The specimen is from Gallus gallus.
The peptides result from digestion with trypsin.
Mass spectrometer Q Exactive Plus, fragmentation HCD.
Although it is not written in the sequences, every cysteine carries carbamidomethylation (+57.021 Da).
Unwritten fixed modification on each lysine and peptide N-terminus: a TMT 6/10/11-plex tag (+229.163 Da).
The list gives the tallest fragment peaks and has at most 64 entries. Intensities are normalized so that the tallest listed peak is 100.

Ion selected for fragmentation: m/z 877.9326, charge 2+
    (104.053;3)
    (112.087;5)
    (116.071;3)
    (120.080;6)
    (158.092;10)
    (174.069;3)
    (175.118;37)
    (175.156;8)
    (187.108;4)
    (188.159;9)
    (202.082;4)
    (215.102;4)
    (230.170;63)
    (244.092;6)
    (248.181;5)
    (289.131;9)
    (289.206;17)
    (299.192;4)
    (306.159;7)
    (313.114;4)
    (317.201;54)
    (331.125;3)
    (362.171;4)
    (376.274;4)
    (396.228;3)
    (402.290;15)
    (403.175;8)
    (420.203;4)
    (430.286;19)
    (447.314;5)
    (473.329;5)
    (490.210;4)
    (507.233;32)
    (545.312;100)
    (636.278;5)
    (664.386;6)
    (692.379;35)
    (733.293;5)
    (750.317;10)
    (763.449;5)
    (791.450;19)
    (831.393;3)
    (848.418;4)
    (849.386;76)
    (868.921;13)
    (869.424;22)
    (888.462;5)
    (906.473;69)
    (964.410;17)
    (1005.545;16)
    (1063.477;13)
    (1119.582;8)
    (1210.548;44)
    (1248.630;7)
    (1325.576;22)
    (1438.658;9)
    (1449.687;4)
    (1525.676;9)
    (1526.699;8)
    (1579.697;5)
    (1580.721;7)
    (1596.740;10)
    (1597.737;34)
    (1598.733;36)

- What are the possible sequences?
  SIDFVDVNESNMR
Probability: 99%

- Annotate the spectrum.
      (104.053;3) immonium M
    (112.087;5) immonium R-NH3
    (116.071;3) ?
    (120.080;6) immonium F
    (158.092;10) y1-NH3
    (174.069;3) ?
    (175.118;37) y1
    (175.156;8) ?
    (187.108;4) internal-VD-CO
    (188.159;9) ?
    (202.082;4) internal-SN
    (215.102;4) internal-VD
    (230.170;63) whole tag
    (244.092;6) internal-NE
    (248.181;5) ?
    (289.131;9) y2-NH3
    (289.206;17) a1
    (299.192;4) ?
    (306.159;7) y2
    (313.114;4) internal-NES-H2O
    (317.201;54) b1
    (331.125;3) internal-NES
    (362.171;4) internal-DFV
    (376.274;4) ?
    (396.228;3) ?
    (402.290;15) a2
    (403.175;8) y3-NH3
    (420.203;4) y3
    (430.286;19) b2
    (447.314;5) ?
    (473.329;5) ?
    (490.210;4) y4-NH3
    (507.233;32) y4
    (545.312;100) b3
    (636.278;5) y5
    (664.386;6) a4
    (692.379;35) b4
    (733.293;5) y6-NH3
    (750.317;10) y6
    (763.449;5) a5
    (791.450;19) b5
    (831.393;3) ?
    (848.418;4) ?
    (849.386;76) y7
    (868.921;13) prec-H2O²⁺
    (869.424;22) prec-NH3²⁺
    (888.462;5) b6-H2O
    (906.473;69) b6
    (964.410;17) y8
    (1005.545;16) b7
    (1063.477;13) y9
    (1119.582;8) b8
    (1210.548;44) y10
    (1248.630;7) b9
    (1325.576;22) y11
    (1438.658;9) y12
    (1449.687;4) ?
    (1525.676;9) ?
    (1526.699;8) ?
    (1579.697;5) ?
    (1580.721;7) ?
    (1596.740;10) ?
    (1597.737;34) ?
    (1598.733;36) ?

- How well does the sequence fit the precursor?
  Expected m/z 877.9327; deviation -0.1 ppm.